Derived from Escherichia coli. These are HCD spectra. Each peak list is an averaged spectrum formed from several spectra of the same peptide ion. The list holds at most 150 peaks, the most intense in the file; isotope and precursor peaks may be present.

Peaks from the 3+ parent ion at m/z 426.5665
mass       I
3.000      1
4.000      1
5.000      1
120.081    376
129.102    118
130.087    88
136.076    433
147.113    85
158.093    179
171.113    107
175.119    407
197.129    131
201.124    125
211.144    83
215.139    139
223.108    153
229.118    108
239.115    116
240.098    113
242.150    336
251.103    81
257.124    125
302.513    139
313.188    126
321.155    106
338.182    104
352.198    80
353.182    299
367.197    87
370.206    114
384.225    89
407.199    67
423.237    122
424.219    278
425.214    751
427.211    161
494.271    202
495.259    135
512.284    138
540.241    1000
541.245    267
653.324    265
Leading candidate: QQLAALIDSYR
Match confidence: 0.99
Lower-ranked matches: none
Calculated mass: 1276.6776 Da
Protein match: Uncharacterized protein YbgA (ybgA, P24252)
Protein's organism: Escherichia coli
Order not fixed by the main ion series: D8-S9
Fragment matches: 136.076 immonium Y | 158.093 y1-17 | 175.119 y1 | 201.124 internal ID-28 | 223.108 internal SY-28 | 229.118 internal ID | 239.115 b2-18 | 240.098 b2-17 | 242.150 internal QL | 251.103 internal SY | 257.124 b2 | 313.188 internal QLA | 321.155 y2-17 | 338.182 y2 | 352.198 b3-18 | 353.182 b3-17 | 370.206 b3 | 384.225 internal QLAA | 407.199 y3-18 | 423.237 b4-18 | 424.219 b4-17 | 494.271 b5-18 | 495.259 b5-17 | 512.284 b5 | 540.241 y4 | 541.245 y4 isotope | 653.324 y5